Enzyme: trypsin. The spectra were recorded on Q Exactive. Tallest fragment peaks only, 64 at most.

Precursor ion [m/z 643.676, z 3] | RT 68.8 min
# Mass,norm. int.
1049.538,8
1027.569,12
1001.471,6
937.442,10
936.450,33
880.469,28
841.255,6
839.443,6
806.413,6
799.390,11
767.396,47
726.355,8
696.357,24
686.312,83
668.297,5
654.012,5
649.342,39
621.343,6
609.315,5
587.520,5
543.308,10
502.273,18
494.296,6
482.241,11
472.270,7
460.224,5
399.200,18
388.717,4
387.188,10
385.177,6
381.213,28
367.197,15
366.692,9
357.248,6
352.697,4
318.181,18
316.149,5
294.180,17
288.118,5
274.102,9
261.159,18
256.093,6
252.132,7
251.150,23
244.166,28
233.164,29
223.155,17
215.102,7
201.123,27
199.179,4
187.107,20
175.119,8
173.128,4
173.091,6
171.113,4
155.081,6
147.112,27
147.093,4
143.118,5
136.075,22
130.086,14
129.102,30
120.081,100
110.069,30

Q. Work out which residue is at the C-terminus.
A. K, that is, lysine.

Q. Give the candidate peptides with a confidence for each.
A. HLPPGFTADILASDLSFK (confidence 0.99)

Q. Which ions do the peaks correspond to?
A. imm(F) at 120.081; y7 at 767.396; b6 at 649.342; b9 at 936.450; imm(H) at 110.069; y1-H2O at 129.102; y8 at 880.469; y3 at 381.213; y1 at 147.112; internal-LS at 201.123; y6 at 696.357; b2 at 251.150; internal-PPGF at 399.200; b5 at 502.273; a2 at 223.155; y2 at 294.180; y1-NH3 at 130.086; internal-LASD at 387.188; internal-ASD at 274.102; b7-H2O++ at 366.692; b10 at 1049.538; internal-PPG at 252.132; internal-ASD-H2O at 256.093; y4 at 494.296; internal-TA at 173.091; internal-PG at 155.081; internal-SDL at 316.149; internal-TAD at 288.118; y5 at 609.315; internal-LS-CO at 173.128

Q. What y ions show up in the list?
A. y1, y2, y3, y4, y5, y6, y7 and y8.